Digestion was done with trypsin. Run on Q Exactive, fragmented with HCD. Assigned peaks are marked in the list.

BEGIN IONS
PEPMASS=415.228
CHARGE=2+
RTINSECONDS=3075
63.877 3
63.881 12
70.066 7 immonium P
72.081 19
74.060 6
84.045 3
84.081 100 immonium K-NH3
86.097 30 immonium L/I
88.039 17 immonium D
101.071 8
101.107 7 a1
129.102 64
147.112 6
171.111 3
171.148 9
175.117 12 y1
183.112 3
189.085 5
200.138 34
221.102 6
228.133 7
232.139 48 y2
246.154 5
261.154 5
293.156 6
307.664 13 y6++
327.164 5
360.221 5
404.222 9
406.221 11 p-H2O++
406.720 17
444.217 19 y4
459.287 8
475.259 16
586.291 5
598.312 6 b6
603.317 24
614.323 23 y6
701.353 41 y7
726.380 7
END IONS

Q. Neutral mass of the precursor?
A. Neutral mass: 828.441 Da; formula: (m/z − 1.00728) × 2.

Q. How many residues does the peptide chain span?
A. It has 8 residues.

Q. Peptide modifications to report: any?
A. Negative.

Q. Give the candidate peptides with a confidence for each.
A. {"KSGLPDGR": "99%"}

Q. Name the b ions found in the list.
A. b6.

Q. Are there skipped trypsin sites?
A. 1 skipped, after K1.

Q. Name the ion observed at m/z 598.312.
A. mz=598.312; ion=b6; description=the first 6 residues (KSGLPD), charge 1+

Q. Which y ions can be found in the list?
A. y1, y2, y4, y6 and y7.